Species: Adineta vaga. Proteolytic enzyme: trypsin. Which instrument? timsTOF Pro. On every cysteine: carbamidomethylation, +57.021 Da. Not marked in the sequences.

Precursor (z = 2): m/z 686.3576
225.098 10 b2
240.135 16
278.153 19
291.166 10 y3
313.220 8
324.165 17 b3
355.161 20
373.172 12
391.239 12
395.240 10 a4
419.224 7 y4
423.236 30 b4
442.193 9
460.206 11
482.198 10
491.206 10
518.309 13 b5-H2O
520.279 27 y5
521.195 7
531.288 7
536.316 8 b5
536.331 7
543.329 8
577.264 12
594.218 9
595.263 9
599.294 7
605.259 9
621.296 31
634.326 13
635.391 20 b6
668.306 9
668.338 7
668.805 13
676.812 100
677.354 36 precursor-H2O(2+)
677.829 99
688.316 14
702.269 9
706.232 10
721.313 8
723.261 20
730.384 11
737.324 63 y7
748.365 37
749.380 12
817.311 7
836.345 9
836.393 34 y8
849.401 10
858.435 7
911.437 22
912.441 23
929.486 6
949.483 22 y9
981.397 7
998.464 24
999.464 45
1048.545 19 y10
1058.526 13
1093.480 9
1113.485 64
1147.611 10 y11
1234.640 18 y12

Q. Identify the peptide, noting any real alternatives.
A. HSVVLVGCTQSGK
How sure: firm, 99%
Likely also present: EKDSYNNEIMK (2+), giving 278.15 y2, 373.17 b3, 391.24 y3, 460.21 b4, 634.33 y5, 748.37 y6, 998.46 y8, 1093.48 b9, 1113.49 y9